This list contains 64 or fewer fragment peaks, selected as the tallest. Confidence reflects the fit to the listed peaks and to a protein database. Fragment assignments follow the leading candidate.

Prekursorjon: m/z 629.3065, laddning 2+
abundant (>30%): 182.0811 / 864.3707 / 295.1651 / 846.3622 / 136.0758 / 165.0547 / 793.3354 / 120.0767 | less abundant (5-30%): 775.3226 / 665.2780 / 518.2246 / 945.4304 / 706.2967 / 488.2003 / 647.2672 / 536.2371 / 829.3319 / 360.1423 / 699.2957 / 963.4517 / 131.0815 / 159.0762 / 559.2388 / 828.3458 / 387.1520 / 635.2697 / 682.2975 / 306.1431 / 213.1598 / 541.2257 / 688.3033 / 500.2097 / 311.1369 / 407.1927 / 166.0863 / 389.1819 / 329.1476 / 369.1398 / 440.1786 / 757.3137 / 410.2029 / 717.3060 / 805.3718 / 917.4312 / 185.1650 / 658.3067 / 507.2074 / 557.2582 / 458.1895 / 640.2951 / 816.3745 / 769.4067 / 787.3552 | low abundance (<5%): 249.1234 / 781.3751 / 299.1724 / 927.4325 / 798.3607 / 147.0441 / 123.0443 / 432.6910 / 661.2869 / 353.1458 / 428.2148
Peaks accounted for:
a2: 131.0815
imm. Y: 136.0758
b2: 159.0762
y1: 182.0811
int VL-28: 185.1650
int VL: 213.1598
int FT: 249.1234
y2: 295.1651
int QAV: 299.1724
b3: 306.1431
int EQA-18: 311.1369
int EQA: 329.1476
int TEE: 360.1423
int EEQ-18: 369.1398
int EEQ: 387.1520
b4-18: 389.1819
b4: 407.1927
int EQAV: 428.2148
int EEQA: 458.1895
int TEEQ: 488.2003
int FTEE: 507.2074
b5-18: 518.2246
b5: 536.2371
b6-18: 647.2672
b6: 665.2780
b7-18: 775.3226
b7: 793.3354
b8-18: 846.3622
b8: 864.3707
b9-18: 945.4304
Shortlist:
  SAFTEEQAVLY (99%)
Molecular formula: C57H84N12O20; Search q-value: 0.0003; From protein: Signal recognition particle subunit SRP68 (SRP68, Q9UHB9); Position in protein: 223-233; Order taken from the database: S1-A2

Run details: Organism: Homo sapiens. No enzymatic digestion preceded the measurement of these peptides. Run on Q Exactive.